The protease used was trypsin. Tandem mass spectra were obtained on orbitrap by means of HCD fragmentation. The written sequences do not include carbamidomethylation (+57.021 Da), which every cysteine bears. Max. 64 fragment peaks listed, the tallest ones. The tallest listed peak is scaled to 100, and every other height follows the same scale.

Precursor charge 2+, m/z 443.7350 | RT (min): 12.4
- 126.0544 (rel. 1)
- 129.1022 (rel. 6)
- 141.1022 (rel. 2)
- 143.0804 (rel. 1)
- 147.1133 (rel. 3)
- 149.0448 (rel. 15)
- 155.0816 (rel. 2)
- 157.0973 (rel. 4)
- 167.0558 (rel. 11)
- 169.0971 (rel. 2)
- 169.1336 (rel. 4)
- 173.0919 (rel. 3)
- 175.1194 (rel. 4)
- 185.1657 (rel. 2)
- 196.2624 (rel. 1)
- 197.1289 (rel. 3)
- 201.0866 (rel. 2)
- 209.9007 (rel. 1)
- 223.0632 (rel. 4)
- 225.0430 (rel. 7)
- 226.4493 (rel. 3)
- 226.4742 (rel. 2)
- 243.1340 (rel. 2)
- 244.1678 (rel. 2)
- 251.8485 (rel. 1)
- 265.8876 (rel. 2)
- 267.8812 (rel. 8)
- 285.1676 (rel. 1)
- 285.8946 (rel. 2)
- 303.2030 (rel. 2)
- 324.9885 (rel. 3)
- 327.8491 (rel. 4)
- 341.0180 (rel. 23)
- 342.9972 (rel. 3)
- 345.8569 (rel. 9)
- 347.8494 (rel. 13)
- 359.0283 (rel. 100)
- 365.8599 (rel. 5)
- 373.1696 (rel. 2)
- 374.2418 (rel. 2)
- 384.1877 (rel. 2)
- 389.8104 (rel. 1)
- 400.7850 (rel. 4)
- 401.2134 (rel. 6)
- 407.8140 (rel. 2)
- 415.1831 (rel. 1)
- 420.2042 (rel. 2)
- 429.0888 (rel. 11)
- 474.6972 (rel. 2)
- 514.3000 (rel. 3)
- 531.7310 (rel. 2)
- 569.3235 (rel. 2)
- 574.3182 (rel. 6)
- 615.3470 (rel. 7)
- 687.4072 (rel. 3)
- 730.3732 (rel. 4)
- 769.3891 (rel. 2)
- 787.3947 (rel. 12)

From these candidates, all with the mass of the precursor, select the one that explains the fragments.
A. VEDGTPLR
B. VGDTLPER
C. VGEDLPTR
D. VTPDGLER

The peptide is VGDTLPER (B). A count of matched b and y ions gives 2 for A, 8 for B, 4 for C and 2 for D.

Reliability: 99%
Peak assignments:
129.1022 a2
157.0973 b2
175.1194 y1
373.1696 b4
384.1877 y3-NH3
401.2134 y3
514.3000 y4
615.3470 y5
730.3732 y6
769.3891 y7-H2O
787.3947 y7